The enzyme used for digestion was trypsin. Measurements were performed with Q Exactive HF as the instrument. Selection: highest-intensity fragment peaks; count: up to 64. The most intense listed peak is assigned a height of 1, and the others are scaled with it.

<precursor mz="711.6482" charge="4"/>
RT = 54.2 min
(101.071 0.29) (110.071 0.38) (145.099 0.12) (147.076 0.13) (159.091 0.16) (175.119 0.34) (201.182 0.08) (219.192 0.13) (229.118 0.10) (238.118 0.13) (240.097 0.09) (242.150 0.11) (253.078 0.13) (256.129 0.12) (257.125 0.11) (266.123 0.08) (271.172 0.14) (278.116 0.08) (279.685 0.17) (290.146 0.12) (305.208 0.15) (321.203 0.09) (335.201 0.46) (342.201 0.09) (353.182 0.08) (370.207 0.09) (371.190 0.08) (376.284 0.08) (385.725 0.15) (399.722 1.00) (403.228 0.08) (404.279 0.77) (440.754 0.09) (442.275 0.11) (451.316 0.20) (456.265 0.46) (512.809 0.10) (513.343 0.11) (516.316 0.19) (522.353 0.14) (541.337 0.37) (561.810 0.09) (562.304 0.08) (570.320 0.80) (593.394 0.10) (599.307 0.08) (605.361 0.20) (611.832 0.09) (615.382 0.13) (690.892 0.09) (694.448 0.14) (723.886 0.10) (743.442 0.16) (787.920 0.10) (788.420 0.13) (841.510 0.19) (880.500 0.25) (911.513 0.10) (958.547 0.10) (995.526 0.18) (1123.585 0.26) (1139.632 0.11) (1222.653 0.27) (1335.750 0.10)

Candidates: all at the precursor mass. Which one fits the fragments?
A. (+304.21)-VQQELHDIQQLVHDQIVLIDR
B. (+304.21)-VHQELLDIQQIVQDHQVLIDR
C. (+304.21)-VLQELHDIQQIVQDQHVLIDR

Candidate B: (+304.21)-VHQELLDIQQIVQDHQVLIDR. How many b and y ions match? 7 for A, 25 for B and 18 for C.

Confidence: 0.99
Annotated peaks: {"b4 2+": 399.722, "b7 2+": 570.320, "b1": 404.279, "b5 2+": 456.265, "b3 2+": 335.201, "imm H": 110.071, "b2": 541.337, "y1": 175.119, "imm Q": 101.071, "y10": 1222.653, "y9": 1123.585, "y7": 880.500, "y4": 516.316, "y8": 995.526, "y6": 743.442, "b2 2+": 271.172, "y5": 615.382, "y13-NH3 2+ isotope": 788.420, "y2": 290.146, "int(QQ)": 257.125, "a2": 513.343, "b7": 1139.632, "int(IQ)": 242.150, "int(LD)": 229.118, "b5": 911.513, "y13-NH3 2+": 787.920, "b6 2+": 512.809, "y12-NH3 2+": 723.886, "y11": 1335.750, "b7-NH3 2+": 561.810, "y10 2+": 611.832, "b9 2+": 690.892, "y7 2+": 440.754, "int(LLD)": 342.201, "int(IQQ)": 370.207, "y3": 403.228, "int(QEL-H2O)": 353.182, "a1": 376.284, "int(HQ)": 266.123, "int(QEL)": 371.190, "y9 2+": 562.304}